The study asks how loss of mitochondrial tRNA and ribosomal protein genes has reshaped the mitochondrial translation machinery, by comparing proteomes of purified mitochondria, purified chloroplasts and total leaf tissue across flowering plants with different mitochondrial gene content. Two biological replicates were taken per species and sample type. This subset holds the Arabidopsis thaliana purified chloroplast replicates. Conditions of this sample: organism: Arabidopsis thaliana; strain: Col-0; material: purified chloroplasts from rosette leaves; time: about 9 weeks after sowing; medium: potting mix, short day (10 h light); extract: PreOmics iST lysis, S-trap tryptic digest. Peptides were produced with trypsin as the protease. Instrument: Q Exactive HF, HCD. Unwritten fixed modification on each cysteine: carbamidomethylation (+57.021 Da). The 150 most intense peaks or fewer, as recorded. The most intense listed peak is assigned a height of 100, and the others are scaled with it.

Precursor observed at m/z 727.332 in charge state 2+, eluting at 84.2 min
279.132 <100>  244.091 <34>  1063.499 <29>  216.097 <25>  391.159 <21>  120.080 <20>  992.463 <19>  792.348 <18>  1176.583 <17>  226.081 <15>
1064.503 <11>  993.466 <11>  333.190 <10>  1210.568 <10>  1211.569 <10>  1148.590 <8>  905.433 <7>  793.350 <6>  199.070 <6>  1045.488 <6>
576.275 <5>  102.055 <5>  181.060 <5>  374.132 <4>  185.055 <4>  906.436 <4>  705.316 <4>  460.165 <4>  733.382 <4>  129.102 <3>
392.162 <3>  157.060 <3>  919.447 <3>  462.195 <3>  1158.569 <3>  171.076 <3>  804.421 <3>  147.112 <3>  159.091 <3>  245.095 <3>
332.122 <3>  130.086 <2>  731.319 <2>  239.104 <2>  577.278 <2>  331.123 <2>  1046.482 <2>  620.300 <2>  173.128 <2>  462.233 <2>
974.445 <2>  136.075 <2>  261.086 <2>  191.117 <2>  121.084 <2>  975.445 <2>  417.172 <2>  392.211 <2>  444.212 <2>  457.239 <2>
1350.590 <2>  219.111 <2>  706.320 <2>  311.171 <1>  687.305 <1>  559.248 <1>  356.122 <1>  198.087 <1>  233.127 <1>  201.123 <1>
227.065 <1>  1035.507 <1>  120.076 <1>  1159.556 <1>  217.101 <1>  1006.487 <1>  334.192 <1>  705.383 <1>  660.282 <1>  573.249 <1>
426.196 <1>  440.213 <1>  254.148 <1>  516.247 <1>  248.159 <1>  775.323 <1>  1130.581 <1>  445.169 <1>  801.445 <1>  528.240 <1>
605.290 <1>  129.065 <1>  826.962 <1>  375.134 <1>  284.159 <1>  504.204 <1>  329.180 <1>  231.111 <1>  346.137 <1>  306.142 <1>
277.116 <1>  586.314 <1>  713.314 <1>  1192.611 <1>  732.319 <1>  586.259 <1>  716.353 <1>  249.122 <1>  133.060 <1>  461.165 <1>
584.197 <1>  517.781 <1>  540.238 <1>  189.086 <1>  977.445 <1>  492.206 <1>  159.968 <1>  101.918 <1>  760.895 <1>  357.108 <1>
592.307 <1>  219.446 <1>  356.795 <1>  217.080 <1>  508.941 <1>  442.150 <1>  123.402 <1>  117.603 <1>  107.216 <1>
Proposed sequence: NEFASLSENEWK
Estimated confidence: almost certain
Also possible: none in contention
Modified residues: none; Formula: C64H92N16O23; Cleavages seen: 10 of 11; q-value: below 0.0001; Measured neutral mass: 1452.649 Da; Order not fixed by the main ion series: N1-E2
Identified fragments: 244.09 b2, 1063.50 y9, 216.10 a2, 391.16 b3, 120.08 F immonium, 992.46 y8, 792.35 y6, 226.08 b2-H2O, 1064.50 y9 M+1, 993.47 y8 M+1, 333.19 y2, 1210.57 y10, 1211.57 y10 M+1, 905.43 y7, 793.35 y6 M+1, 199.07 int(SE-H2O), 1045.49 y9-H2O, 576.28 y4, 102.06 E immonium, 374.13 b3-NH3, 906.44 y7 M+1, 705.32 y5, 460.17 int(SENE), 129.10 y1-H2O, 392.16 b3 M+1, 462.20 b4, 147.11 y1, 159.09 W immonium, 245.10 b2 M+1, 130.09 y1-NH3, 577.28 y4 M+1, 331.12 int(SEN), 1046.48 y9-H2O M+1, 173.13 int(SL-CO), 462.23 y3, 974.45 y8-H2O, 191.12 int(FA-CO), 121.08 F immonium M+1, 975.45 y8-H2O M+1, 444.21 y7-H2O++, 219.11 int(FA), 706.32 y5 M+1, 687.31 y5-H2O, 559.25 y4-NH3, 201.12 int(SL), 227.07 b2-NH3, 217.10 a2 M+1, 334.19 y2 M+1, 775.32 y6-NH3, 445.17 b4-NH3, 375.13 b3-NH3 M+1, 306.14 int(FAS), 277.12 int(EF), 249.12 int(EF-CO), 461.17 int(SENE) M+1, 189.09 int(SE-CO), 217.08 int(SE)